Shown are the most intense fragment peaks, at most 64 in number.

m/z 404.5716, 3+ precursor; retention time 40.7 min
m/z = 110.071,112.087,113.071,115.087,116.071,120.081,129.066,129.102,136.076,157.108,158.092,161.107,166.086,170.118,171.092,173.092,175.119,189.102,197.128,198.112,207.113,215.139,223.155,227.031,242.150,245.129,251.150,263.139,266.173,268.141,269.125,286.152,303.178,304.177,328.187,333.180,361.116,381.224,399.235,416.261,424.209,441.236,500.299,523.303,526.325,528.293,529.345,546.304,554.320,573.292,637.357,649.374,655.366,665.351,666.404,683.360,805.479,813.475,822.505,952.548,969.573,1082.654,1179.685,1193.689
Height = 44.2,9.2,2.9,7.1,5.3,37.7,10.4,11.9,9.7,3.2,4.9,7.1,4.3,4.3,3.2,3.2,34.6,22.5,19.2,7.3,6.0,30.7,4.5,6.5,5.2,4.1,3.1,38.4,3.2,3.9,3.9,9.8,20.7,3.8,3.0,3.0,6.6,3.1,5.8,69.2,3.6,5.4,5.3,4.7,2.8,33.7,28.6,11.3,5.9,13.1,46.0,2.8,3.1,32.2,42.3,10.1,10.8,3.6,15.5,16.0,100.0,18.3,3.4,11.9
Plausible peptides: {"EIFRHILQR": "99%"}
Error: -0.4 ppm
Bonds covered: 8 of 8
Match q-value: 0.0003
Protein: Transient receptor potential cation channel subfamily V member 2 (TRPV2, Q9Y5S1)
Observed mass: 1210.693 Da
Residues whose order the peaks leave open: none
Peaks accounted for: 175.119 y1; 303.178 y2; 416.261 y3; 529.345 y4; 666.404 y5; 822.505 y6; 969.573 y7; 1082.654 y8; 546.304 b4; 683.360 b5; 157.108 y1-H2O; 158.092 y1-NH3; 286.152 y2-NH3; 399.235 y3-NH3; 649.374 y5-NH3; 805.479 y6-NH3; 952.548 y7-NH3; 528.293 b4-H2O; 665.351 b5-H2O; 333.180 b5-H2O++; 215.139 a2; 655.366 a5; 223.155 HI-CO internal; 242.150 LQ internal; 251.150 HI internal; 304.177 FR internal; 441.236 FRH internal; 554.320 IFRH internal; 110.071 immonium H; 112.087 immonium R-NH3; 120.081 immonium F

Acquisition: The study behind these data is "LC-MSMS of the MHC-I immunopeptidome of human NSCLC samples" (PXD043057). The biological material was derived from Homo sapiens. Experimental condition: material: lung tumor tissue; clinical group: non-small cell lung carcinoma; extract: MHC class I immunoprecipitation (W6/32), eluted peptides. No protease step here; the peptides were measured undigested. The instrument in this experiment was orbitrap.